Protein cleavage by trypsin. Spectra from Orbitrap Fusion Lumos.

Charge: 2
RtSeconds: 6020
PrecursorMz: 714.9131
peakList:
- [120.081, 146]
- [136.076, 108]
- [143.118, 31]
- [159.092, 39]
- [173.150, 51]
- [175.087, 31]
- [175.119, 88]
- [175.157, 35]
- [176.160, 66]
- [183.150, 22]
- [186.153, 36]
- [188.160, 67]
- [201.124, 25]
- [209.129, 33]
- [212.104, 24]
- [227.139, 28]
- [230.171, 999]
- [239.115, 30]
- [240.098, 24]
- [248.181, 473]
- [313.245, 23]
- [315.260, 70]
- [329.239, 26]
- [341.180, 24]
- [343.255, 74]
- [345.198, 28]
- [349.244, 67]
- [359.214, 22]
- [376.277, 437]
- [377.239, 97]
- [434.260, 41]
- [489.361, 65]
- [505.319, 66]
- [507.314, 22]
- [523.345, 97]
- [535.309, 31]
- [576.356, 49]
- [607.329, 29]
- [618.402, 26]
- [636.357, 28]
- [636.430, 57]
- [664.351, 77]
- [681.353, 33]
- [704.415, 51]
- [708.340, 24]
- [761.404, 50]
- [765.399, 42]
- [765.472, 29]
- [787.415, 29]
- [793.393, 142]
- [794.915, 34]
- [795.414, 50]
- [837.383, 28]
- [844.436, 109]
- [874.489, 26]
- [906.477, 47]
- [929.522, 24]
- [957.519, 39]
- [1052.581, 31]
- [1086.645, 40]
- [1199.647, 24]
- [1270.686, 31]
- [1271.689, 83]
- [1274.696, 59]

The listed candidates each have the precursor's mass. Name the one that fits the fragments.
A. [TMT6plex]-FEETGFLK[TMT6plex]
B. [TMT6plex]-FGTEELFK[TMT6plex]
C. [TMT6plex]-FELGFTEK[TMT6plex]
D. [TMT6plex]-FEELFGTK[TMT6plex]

B
Matches among the b and y ions: 6 for A, 11 for B, 4 for C and 3 for D.

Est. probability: 0.99
Annotation: 120.081 [immonium F]; 230.171 [cleaved tag]; 349.244 [a1]; 376.277 [y1]; 377.239 [b1]; 434.260 [b2]; 507.314 [a3]; 523.345 [y2]; 535.309 [b3]; 636.357 [a4]; 636.430 [y3]; 664.351 [b4]; 765.399 [a5]; 765.472 [y4]; 793.393 [b5]; 906.477 [b6]; 1052.581 [y7]